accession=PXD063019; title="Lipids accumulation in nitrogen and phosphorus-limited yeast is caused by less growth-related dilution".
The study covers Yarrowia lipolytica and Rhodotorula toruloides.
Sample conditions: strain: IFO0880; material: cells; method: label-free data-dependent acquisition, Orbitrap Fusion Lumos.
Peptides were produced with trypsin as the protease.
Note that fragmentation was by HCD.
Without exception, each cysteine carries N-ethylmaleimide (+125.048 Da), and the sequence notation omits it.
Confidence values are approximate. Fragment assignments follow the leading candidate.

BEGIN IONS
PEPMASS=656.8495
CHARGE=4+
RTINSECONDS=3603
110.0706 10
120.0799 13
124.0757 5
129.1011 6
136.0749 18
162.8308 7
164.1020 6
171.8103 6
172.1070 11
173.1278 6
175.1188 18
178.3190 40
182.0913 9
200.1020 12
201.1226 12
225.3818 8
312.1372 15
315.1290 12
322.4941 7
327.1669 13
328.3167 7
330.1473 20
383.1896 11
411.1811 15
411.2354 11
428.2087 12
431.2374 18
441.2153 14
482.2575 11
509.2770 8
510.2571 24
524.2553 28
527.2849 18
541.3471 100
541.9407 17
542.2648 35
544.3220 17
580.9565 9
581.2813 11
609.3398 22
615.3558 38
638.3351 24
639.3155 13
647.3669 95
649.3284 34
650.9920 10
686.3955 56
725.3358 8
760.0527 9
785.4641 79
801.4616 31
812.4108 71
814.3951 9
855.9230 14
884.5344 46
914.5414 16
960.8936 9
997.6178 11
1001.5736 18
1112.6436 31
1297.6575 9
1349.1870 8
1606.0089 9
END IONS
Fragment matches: 175.1188 is y1 +R, 609.3398 is y5, 1297.6575 is y13, 649.3284 is y13²⁺, 812.4108 is y17²⁺, 541.9407 is y17³⁺, 855.9230 is y18²⁺ +S, 801.4616 is b7, 914.5414 is b8 +L, 1001.5736 is b9 +S, 327.1669 is int SPAA, 110.0706 is H immonium, 120.0799 is F immonium
Candidates: {"RPFTVSLLSPAASPSSTSSAAPLHSR": "60%"}
Observed mass: 2623.369 Da